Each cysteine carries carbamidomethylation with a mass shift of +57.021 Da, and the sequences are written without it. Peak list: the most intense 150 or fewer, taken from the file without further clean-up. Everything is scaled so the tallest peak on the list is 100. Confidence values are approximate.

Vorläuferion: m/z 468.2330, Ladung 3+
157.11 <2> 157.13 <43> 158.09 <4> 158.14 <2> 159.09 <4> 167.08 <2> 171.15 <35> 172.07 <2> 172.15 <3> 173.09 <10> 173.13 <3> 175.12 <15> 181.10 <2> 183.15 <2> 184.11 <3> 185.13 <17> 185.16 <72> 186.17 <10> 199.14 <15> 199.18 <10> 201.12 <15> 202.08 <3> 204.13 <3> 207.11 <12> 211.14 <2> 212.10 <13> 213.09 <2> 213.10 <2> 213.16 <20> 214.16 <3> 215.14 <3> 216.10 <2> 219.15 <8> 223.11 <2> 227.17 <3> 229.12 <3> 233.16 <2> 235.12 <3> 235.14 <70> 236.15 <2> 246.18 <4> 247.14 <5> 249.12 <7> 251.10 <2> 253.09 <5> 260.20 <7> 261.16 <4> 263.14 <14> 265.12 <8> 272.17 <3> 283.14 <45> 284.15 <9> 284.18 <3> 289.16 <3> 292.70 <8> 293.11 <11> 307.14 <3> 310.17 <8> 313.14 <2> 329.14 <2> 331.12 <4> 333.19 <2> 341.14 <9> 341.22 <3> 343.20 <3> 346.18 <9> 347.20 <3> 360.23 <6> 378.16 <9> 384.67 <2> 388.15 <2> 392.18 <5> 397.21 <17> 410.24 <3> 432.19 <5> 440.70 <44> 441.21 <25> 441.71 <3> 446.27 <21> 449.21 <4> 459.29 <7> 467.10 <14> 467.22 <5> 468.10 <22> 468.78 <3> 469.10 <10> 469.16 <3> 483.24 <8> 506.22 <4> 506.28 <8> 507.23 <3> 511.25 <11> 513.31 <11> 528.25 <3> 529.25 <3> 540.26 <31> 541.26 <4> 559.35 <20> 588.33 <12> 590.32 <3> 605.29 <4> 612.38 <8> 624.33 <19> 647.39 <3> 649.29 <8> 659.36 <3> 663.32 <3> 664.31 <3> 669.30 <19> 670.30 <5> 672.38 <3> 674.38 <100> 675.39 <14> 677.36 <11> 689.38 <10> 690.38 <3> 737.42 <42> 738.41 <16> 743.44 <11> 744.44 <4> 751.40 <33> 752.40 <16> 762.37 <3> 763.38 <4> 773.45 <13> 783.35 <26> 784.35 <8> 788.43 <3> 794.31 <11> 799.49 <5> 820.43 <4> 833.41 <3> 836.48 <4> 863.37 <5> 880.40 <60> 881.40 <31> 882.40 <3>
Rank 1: LVFYPNEGHGNR - 99%
Theoretical neutral mass: 1401.6789 Da; Matched intensity: 30%; Cleavages seen: 10 of 11; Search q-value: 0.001
Interpreted peaks: 157.11 [y1-18], 158.09 [y1-17], 175.12 [y1], 185.16 [a2], 186.17 [a2+i], 213.16 [b2], 214.16 [b2+i], 289.16 [y2], 341.14 [internal PNE], 346.18 [y3], 360.23 [b3], 392.18 [y7(2+)], 432.19 [y8-17(2+)], 440.70 [y8(2+)], 441.21 [y8(2+)+i], 441.71 [y8(2+)+2i], 483.24 [y4], 540.26 [y5], 541.26 [y5+i], 669.30 [y6], 670.30 [y6+i], 783.35 [y7], 784.35 [y7+i], 863.37 [y8-17], 880.40 [y8], 881.40 [y8+i], 882.40 [y8+2i]

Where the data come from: Digestion of the proteins employed trypsin. The instrument used was Q Exactive.